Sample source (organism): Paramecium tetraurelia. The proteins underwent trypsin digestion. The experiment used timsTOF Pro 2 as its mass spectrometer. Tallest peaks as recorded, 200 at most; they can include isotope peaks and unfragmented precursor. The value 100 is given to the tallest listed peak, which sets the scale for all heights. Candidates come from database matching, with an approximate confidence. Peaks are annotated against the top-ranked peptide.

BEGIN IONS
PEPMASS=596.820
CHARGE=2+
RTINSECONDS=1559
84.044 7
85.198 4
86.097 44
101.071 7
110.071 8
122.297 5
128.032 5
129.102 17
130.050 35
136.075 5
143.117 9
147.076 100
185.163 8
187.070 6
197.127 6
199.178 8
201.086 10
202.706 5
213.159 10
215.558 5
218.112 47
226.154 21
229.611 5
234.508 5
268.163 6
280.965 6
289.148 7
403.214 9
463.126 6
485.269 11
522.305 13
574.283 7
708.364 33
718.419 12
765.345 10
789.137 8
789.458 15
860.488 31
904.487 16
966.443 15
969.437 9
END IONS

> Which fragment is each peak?
147.08 = y1, 218.11 = y2, 289.15 = y3, 485.27 = y5, 187.07 = b2, 708.36 = b7, 403.21 = b8^2+, 904.49 = b9, 130.05 = y1-NH3, 201.09 = y2-NH3, 197.13 = int. PV, 226.15 = int. PK, 268.16 = int. APV, 522.31 = int. PKPQA, 84.04 = imm(Q-NH3), 101.07 = imm(Q)

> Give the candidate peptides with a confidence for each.
DAPKPQAPVAAQ, 99%

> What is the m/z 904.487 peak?
That's b9 at m/z 904.487, in other words the first 9 residues (DAPKPQAPV), charge 1+.